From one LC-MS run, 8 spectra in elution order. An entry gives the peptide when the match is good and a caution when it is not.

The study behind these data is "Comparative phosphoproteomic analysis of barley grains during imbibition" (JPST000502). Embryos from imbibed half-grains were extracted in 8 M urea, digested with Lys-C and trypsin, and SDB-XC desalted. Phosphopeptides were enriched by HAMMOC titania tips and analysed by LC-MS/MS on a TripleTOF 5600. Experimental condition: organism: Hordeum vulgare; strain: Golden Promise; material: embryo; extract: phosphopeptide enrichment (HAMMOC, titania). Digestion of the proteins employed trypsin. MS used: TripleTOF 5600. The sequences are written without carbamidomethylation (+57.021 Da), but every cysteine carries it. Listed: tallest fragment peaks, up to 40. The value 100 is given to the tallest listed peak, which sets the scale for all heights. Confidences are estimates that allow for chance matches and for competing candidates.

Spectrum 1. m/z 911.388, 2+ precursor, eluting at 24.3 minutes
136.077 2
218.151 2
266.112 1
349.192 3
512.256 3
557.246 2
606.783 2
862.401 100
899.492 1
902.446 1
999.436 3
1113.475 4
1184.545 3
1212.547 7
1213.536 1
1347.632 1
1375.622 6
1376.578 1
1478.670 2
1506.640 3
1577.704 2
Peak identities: y2 +AK at 218.151; y3 +M at 349.192; y4 +Y at 512.256; b9-H3PO4 at 999.436; b10-H3PO4 at 1113.475; b10-H3PO4²⁺ at 557.246; b11-H3PO4 at 1212.547; b11-H3PO4²⁺ at 606.783; b12-H3PO4 at 1375.622; b13-H3PO4 at 1506.640; b14-H3PO4 at 1577.704; parent-H3PO4²⁺ at 862.401; immonium Y at 136.077
ID: (+42.01)-S(+79.97)TAEATREENVYMAK
Confidence in the match: tentative, 50%
Could also be: (+42.01)-STAEAT(+79.97)REENVYMAK [speculative, 25%]; (+42.01)-ST(+79.97)AEATREENVYMAK [speculative, 10%]
Positional isomers that this scan does not fully resolve.

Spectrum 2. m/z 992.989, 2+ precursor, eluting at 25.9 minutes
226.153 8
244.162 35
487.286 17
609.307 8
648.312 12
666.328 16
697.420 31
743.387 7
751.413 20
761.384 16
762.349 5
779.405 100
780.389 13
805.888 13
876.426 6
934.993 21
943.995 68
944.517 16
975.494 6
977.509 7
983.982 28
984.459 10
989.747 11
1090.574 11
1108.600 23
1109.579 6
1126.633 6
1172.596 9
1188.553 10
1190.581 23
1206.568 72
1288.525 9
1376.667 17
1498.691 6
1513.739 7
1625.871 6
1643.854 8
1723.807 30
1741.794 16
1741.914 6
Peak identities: y2 +PK at 244.162; y5 +GSV at 487.286; y7 +PI at 697.420; y12 at 1206.568; y14 +GI at 1376.667; y15 +H at 1513.739; y16²⁺ +P at 805.888; b6 at 609.307; b7 +G at 666.328; b8 +I at 779.405; b10 +PT at 977.509; b15 at 1498.691; b18 +GSV at 1741.794; y2-H2O at 226.153; y12-H3PO4 at 1108.600; y12-H2O at 1188.553; b7-H2O at 648.312; b8-H2O at 761.384; b13-H3PO4 at 1190.581; b18-H3PO4 at 1643.854; b18-H2O at 1723.807; parent-H3PO4²⁺ at 943.995; parent-H2O²⁺ at 983.982; parent-NH3²⁺ at 984.459
ID: LSSSPHGIPTGSS(+79.97)PIGSVPK
Confidence in the match: fair, 75%
Could also be: LSSSPHGIPTGS(+79.97)SPIGSVPK [speculative, 15%]
Positional isomers that this scan does not fully resolve.

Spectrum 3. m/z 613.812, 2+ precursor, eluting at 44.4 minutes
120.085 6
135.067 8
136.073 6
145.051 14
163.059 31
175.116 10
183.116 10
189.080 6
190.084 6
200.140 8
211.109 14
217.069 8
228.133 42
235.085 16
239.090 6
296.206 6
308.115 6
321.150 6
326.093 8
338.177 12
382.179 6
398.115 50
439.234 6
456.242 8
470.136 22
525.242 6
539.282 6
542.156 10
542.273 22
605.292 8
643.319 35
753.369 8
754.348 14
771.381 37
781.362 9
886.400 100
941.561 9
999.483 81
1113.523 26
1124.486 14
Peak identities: y1 +R at 175.116; y2 +Y at 338.177; y4 +GF at 542.273; y5 +T at 643.319; y6 +Q at 771.381; y7 +D at 886.400; y8 +I at 999.483; y9 +N at 1113.523; b2 +LN at 228.133; b4 +ID at 456.242; y2-NH3 at 321.150; y4-NH3 at 525.242; y6-H2O at 753.369; y6-NH3 at 754.348; b2-NH3 at 211.109; a2 at 200.140; parent-NH3²⁺ at 605.292; immonium Y at 136.073
ID: LNIDQTGFYR
Confidence in the match: firm, 99%
Could also be: none

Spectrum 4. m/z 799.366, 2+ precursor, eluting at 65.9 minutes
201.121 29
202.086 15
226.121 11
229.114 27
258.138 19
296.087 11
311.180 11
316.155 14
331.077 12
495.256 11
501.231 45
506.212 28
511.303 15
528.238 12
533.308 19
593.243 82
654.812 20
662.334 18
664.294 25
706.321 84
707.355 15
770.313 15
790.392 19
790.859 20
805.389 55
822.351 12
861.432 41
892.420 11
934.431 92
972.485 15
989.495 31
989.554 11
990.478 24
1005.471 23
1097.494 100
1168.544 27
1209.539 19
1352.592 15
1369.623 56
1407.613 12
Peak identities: y4 at 506.212; y5 +S at 593.243; y6 +L at 706.321; y7 +V at 805.389; y8 +E at 934.431; y9 +Y at 1097.494; y10 +A at 1168.544; y12 +SN at 1369.623; b2 +DI at 229.114; b3 +S at 316.155; b5 +NA at 501.231; b6 +Y at 664.294; b8 +EV at 892.420; b9 +L at 1005.471; y12-NH3 at 1352.592; a2 at 201.121; parent-NH3²⁺ at 790.859
ID: DISNAYEVLSDDEK
Confidence in the match: firm, 99%
Could also be: none

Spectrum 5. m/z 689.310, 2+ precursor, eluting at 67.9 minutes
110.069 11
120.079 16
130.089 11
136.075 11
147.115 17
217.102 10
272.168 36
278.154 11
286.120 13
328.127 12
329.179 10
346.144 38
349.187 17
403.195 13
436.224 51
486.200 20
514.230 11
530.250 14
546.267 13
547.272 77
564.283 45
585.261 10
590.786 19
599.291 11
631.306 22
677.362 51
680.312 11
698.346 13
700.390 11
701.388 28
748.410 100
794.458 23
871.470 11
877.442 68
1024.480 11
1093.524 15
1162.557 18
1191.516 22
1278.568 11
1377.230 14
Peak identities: y1 +K at 147.115; y2 +M at 278.154; y3 +A at 349.187; y4 +S at 436.224; y5 +Q at 564.283; y6 +L at 677.362; y7 +A at 748.410; y8 +E at 877.442; y10 +S(+79.97)F at 1191.516; y11 +S at 1278.568; y5-H2O at 546.267; y10-H3PO4 at 1093.524; y10-H3PO4²⁺ at 547.272; y11-H3PO4²⁺ at 590.786; b4-H3PO4 at 403.195; parent-H2O²⁺ at 680.312; immonium F at 120.079
ID: VSS(+79.97)FEALQSAMK
Confidence in the match: firm, 99%
Could also be: none

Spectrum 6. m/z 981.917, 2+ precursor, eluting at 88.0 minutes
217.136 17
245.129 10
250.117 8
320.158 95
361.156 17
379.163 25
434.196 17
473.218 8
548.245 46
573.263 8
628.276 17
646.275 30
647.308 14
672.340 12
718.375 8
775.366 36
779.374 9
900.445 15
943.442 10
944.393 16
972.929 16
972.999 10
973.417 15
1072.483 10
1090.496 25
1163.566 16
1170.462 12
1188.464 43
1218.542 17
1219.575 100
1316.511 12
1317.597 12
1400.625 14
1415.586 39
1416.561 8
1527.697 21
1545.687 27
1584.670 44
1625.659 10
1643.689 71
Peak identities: y3 +PFG at 320.158; y4 +N at 434.196; y6 +GG at 548.245; y7 +V at 647.308; y9 +GA at 775.366; y13 at 1219.575; y16 +PST(+79.97) at 1584.670; b3 +YSQ at 379.163; b10 at 1188.464; b12 +GA at 1316.511; b13 +V at 1415.586; b16 +GGN at 1643.689; b3-H2O at 361.156; b6-H3PO4 at 646.275; b10-H3PO4 at 1090.496; b10-H2O at 1170.462; b12-H3PO4 at 1218.542; b13-H3PO4 at 1317.597; b16-H3PO4 at 1545.687; b16-H2O at 1625.659; parent-H2O²⁺ at 972.929; parent-NH3²⁺ at 973.417; PF internal at 245.129; PPSYGA internal at 573.263
ID: YSQPST(+79.97)PPSYGAVGGNPFG
Confidence in the match: tentative, 55%
Could also be: YSQPS(+79.97)TPPSYGAVGGNPFG [speculative, 25%]
Positional isomers that this scan does not fully resolve.

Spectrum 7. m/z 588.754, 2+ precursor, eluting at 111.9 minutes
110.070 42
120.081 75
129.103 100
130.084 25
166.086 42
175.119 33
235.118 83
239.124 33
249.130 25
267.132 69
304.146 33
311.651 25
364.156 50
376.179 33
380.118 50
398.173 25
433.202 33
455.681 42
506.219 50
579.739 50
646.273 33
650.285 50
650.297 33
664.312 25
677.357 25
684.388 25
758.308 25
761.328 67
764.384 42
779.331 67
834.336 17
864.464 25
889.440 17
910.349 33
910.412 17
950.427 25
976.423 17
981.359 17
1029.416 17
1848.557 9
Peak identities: y1 +F at 166.086; y2 +T at 267.132; y3 +M at 398.173; y6 +PHE at 761.328; b6 at 650.285; b7 +E at 779.331; b8²⁺ +M at 455.681; b9²⁺ +T at 506.219; y5-H2O at 646.273; parent-H2O²⁺ at 579.739; PH internal at 235.118; immonium H at 110.070; immonium F at 120.081
ID: DGDKPHEMTF
Confidence in the match: firm, 99%
Could also be: none

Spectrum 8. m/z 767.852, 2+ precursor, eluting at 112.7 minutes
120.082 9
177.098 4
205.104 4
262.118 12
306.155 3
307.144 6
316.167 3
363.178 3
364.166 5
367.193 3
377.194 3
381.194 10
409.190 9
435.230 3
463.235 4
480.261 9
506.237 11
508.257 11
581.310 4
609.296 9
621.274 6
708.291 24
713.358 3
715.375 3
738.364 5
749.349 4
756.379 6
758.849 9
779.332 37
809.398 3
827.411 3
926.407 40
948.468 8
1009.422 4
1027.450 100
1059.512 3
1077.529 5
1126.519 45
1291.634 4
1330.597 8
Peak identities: y2 +MR at 306.155; y3 +A at 377.194; y4 +E at 506.237; y5 +D at 621.274; y6 +S at 708.291; y7 +A at 779.332; y8 +F at 926.407; y9 +T at 1027.450; y10 +V at 1126.519; y12 +GF at 1330.597; b3 +GFG at 262.118; b4 +F at 409.190; b5 +V at 508.257; b6 +T at 609.296; b7 +F at 756.379; b8 +A at 827.411; y9-H2O at 1009.422; b7-H2O at 738.364; b8-H2O at 809.398; a4 at 381.194; a5 at 480.261; a6 at 581.310; parent-H2O²⁺ at 758.849; immonium F at 120.082
ID: GFGFVTFASDEAMR
Confidence in the match: firm, 99%
Could also be: none